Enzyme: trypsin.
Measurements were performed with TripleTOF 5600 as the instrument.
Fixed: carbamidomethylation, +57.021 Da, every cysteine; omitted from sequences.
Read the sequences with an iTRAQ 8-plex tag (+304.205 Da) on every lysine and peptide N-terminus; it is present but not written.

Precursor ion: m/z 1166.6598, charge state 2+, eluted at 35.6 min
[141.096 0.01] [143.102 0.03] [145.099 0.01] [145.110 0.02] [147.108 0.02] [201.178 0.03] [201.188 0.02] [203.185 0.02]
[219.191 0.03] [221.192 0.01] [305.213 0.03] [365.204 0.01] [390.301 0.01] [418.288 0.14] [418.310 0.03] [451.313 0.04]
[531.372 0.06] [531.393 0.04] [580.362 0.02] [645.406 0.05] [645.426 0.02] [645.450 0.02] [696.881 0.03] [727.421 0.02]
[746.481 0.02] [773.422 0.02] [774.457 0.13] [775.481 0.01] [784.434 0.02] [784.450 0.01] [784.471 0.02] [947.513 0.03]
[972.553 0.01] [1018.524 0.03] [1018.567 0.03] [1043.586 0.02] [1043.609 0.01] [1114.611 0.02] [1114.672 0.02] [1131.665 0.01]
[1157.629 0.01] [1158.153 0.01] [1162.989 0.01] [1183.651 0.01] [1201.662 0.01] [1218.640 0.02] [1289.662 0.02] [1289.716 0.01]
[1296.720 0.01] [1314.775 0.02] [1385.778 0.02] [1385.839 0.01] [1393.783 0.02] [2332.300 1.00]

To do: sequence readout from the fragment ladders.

Precursor neutral mass is 2331.305 Da (m/z 1166.6598, charge state 2+).

The y-ion series, read from the C-terminus, with a start of 19.018 (water plus a proton):
y1 451.313: +432.295 = K(+304.21)
y2 580.362: +129.049 = E
y3 727.421: +147.059 = F
y4 784.450: +57.029 = G
y5 947.513: +163.063 = Y
y6 1018.567: +71.054 = A
y ion 1289.716: +271.149 = residues left unassigned
Remaining mass between the last y ion and MH+: 1042.60 = residues left unassigned

The b ions, taken from the N-terminus, build up from a proton (1.007):
b2 531.372: +530.365 = tentatively L/I + L/I, after taking off the terminal +304.21
b3 645.426: +114.054 = N
b4 774.457: +129.031 = E
b6 972.553: +198.096 = a gap, perhaps P + T
b7 1043.609: +71.056 = A
b9 1201.662: +158.053 = a gap, perhaps A + S, or G + T
b11 1385.778: +184.116 = a gap, perhaps A + L/I

Between the cleavages of b 1201.662 and y 1018.567, by the precursor mass: 113.09 = L/I

What the steps support is (530.365 Da)NE(198.096 Da)A(158.053 Da)LAYGFEK; they leave the rest open. Read L as L or I.

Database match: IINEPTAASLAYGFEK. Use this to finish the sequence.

The gap of 530.365 is [+304.2054]-II, calculated 530.373.
The gap of 198.096 is PT, calculated 198.100.
The gap of 158.053 is AS, calculated 158.069.
Calculated mass 2331.294 Da; observed 2331.305 Da.

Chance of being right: 99%
What each peak is:
2332.300 p
774.457 b4
531.372 b2
451.313 y1
305.213 whole tag
947.513 y5
1018.567 y6
1114.611 y7-17
1385.778 b11
580.362 y2
727.421 y3
645.426 b3
1314.775 b10
784.450 y4
1158.153 p-17(2+)
1183.651 b9-18
1157.629 p-18(2+)
1043.609 b7
390.301 a1
1201.662 b9
972.553 b6
1289.716 y9